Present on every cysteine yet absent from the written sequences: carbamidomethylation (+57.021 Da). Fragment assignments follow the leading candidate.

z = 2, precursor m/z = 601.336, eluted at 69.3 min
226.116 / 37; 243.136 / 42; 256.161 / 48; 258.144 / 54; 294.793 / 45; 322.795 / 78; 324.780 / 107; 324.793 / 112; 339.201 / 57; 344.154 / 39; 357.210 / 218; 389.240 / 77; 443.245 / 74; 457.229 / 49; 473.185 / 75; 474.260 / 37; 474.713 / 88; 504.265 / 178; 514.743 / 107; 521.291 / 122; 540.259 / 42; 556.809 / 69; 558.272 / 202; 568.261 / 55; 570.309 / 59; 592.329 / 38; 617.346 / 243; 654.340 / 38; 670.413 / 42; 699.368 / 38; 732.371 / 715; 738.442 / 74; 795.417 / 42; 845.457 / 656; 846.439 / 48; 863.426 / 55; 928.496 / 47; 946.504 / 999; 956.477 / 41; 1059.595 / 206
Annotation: b3 256.161, y2-H2O 258.144, b4-H2O 339.201, b4 357.210, y3 389.240, LTLD internal 443.245, LDLD internal 457.229, y4 504.265, y9-H2O^2+ 521.291, y10-H2O^2+ 556.809, precursor-H2O^2+ 592.329, y5 617.346, y6 732.371, b8-H2O 795.417, y7 845.457, y8-H2O 928.496, y8 946.504, y9 1059.595
ID: AALTLDLDLEK
Confidence: 99%
Other contenders: none in contention
Modifications: none
Molecular formula: C53H92N12O19
Calculated mass: 1200.6602 Da
Cleavages seen: 7 of 10
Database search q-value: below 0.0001
From protein: Solute carrier family 29 member 2 (SLC29A2, A0AAA9S6T7)
Location: 256-266
Measured neutral mass: 1200.657 Da

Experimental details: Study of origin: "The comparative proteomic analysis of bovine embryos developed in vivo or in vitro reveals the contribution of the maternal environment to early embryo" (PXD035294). Source organism: Bos taurus. The sample: material: pool of 4 embryos; time: blastocyst. The protease used was trypsin. Acquisition was done on timsTOF.